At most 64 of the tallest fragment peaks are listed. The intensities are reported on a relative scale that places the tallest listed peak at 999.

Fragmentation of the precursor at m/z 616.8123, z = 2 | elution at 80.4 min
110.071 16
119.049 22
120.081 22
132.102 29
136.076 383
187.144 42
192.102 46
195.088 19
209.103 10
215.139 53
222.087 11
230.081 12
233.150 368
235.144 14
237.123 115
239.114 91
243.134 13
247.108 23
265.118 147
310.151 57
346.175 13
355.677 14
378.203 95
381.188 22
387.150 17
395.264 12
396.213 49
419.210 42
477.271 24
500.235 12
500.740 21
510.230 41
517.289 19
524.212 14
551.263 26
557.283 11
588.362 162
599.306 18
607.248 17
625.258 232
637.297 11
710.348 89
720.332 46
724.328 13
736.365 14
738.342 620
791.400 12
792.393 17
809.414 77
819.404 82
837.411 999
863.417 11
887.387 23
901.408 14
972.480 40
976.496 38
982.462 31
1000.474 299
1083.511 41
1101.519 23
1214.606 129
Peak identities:
132.102  y1
233.150  y2
396.213  y3
239.114  b2
310.151  b3
381.188  b4
510.230  b5
625.258  b6
738.342  b7
837.411  b8
419.210  b8^2
1000.474  b9
500.740  b9^2
1101.519  b10
551.263  b10^2
215.139  y2-18
378.203  y3-18
477.271  y4-18
976.496  y9-18
557.283  y10-18^2
607.248  b6-18
720.332  b7-18
819.404  b8-18
982.462  b9-18
1083.511  b10-18
710.348  a7
809.414  a8
972.480  a9
209.103  int(HA)
237.123  int(YT-28)
247.108  int(YT-18)
265.118  int(YT)
387.150  int(AAED)
110.071  imm(H)
136.076  imm(Y)
What it could be:
- THAAEDIVYTL, probability 0.99
Mods: none; Molecular formula: C55H85N13O19; Mass error: +1.3 ppm; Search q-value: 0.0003; Protein match: Fibronectin type III domain-containing protein 3B (FNDC3B, Q53EP0); Protein positions: 985-995; Organism: Homo sapiens; Neutral mass: 1231.610 Da; Residues whose order the peaks leave open: T1-H2

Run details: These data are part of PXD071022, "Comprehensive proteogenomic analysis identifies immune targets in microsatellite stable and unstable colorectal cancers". Species sampled: Homo sapiens. Recorded for this sample: material: primary tumor tissue (colon); clinical group: colorectal adenocarcinoma; extract: HLA class I peptides (W6/32 immunoprecipitation). There was no protease digestion in this experiment. Data acquired on Orbitrap Ascend.